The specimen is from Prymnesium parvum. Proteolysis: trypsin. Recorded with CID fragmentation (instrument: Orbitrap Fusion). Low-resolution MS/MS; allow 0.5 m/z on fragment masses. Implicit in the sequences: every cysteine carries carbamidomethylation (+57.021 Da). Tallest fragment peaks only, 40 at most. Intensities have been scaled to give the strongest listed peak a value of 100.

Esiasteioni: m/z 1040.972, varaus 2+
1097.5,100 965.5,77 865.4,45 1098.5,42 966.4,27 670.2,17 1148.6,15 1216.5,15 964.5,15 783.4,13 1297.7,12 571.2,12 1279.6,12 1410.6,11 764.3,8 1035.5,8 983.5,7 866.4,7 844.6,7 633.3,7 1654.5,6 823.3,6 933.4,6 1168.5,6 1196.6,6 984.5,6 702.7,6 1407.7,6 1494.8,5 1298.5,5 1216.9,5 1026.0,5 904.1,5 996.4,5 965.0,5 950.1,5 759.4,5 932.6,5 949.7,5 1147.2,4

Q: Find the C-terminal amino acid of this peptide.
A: R = arginine.

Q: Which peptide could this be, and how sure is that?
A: AGLNACSQMLAVTMDDVER (99%)

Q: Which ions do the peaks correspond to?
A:
ion	m/z
y5	633.3
y6	764.3
y7	865.4
y7 M+1	866.4
b9	933.4
y8	964.5
y9	1035.5
y10	1148.6
b12	1216.5
y11	1279.6
y12	1407.7
y13	1494.8

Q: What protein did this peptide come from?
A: ATP-grasp domain-containing protein (AB1Y20_018302, A0AB34JRC0), residues 289 to 307.

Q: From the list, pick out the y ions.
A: y5, y6, y7, y8, y9, y10, y11, y12 and y13.